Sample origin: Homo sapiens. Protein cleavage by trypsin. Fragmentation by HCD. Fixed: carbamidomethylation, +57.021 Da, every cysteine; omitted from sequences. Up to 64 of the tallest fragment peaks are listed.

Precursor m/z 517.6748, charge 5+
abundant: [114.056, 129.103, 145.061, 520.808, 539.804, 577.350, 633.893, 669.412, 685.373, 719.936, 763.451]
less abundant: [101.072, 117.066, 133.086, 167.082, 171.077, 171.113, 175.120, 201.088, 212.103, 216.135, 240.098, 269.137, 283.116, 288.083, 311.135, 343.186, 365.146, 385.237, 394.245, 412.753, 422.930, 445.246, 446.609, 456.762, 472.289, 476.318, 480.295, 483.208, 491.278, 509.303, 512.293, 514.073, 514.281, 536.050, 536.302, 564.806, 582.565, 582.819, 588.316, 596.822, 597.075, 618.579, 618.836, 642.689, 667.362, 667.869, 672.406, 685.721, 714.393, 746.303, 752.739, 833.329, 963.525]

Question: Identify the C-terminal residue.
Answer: Arginine (R).

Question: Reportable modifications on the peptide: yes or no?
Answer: Yes: acetylation on the N-terminus.

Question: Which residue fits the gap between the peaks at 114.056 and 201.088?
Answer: Between the peaks lies a gap of 87.032, matching serine (S), for which the residue mass is 87.032.

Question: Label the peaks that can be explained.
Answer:
mz,ion
101.072,imm. Q
114.056,b1
117.066,internal-SG-CO
145.061,internal-SG
175.120,y1
201.088,b2
212.103,internal-PN
216.135,internal-SK
240.098,b3-H2O
288.083,internal-GDD
311.135,b4-H2O
385.237,y9+++
422.930,y10+++
446.609,y11+++
456.762,y7++
480.295,y12+++
509.303,y13+++
512.293,y8-NH3++
514.073,precursor-H2O^5
520.808,y8++
577.350,y9++
633.893,y10++
642.689,y17+++
669.412,y11++
714.393,y19+++
719.936,y12++
752.739,y20+++
763.451,y13++
963.525,y17++

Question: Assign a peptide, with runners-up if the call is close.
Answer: (+42.01)-ASGADSKGDDLSTAILKQKNRPNR
Confidence in the match: near certain

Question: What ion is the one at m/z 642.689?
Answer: At m/z 642.689: y17+++, corresponding to the last 17 residues (GDDLSTAILKQKNRPNR), charge 3+.